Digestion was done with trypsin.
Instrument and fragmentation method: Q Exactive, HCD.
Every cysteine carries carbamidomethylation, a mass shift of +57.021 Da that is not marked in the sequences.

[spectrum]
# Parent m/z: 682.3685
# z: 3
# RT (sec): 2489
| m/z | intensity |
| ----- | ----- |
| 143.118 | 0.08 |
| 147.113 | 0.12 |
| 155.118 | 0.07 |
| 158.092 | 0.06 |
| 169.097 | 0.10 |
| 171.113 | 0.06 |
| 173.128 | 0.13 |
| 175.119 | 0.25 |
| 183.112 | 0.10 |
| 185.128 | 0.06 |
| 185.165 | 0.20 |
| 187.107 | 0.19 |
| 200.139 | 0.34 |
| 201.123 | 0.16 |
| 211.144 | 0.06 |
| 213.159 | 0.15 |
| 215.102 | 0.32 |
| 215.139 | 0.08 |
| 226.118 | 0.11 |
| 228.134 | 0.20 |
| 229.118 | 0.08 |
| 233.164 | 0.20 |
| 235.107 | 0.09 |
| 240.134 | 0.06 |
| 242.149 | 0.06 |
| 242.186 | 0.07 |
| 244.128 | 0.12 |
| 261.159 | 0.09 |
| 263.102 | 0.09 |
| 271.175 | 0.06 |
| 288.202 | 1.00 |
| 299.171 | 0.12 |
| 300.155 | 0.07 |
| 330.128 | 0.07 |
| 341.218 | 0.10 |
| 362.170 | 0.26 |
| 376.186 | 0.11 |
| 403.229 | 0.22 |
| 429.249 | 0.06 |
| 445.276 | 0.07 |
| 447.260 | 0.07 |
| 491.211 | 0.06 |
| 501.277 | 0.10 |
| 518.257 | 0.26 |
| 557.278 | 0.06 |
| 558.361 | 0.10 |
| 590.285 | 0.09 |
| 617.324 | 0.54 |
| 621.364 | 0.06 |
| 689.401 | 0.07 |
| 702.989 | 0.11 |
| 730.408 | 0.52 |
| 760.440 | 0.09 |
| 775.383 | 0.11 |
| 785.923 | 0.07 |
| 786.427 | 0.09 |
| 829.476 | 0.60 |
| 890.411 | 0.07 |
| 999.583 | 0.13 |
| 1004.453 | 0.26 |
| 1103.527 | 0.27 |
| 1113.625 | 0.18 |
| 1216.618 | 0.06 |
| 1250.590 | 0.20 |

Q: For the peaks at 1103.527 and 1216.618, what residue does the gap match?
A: For a gap of 113.091, the match is leucine or isoleucine (L/I), with residue mass 113.084.

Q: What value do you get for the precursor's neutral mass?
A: It comes to 2044.084 Da, via (m/z − 1.00728) × 3.

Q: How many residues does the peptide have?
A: Residue count: 18.

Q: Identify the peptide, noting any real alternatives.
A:
1) VDFIDVDKNGIVIVDDLR [confident]

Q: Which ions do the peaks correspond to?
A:
m/z 288.202: y2
m/z 829.476: y7
m/z 617.324: y5
m/z 730.408: y6
m/z 215.102: b2
m/z 1103.527: b10
m/z 362.170: b3
m/z 518.257: y4
m/z 175.119: y1
m/z 403.229: y3
m/z 185.165: internal IV-CO
m/z 233.164: internal FI-CO
m/z 187.107: a2
m/z 1113.625: y10
m/z 201.123: internal ID-CO
m/z 213.159: internal IV
m/z 999.583: y9
m/z 244.128: internal DK
m/z 376.186: internal DFI
m/z 261.159: internal FI
m/z 590.285: b5
m/z 786.427: y14 2+ M+1
m/z 235.107: internal DF-CO
m/z 263.102: internal DF
m/z 143.118: internal GI-CO
m/z 229.118: internal ID
m/z 785.923: y14 2+
m/z 330.128: internal DVD
m/z 491.211: internal DFID
m/z 158.092: y1-NH3
m/z 1216.618: b11
m/z 271.175: y2-NH3
m/z 171.113: internal GI
m/z 621.364: y11 2+

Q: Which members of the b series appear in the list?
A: b2, b3, b5, b10 and b11.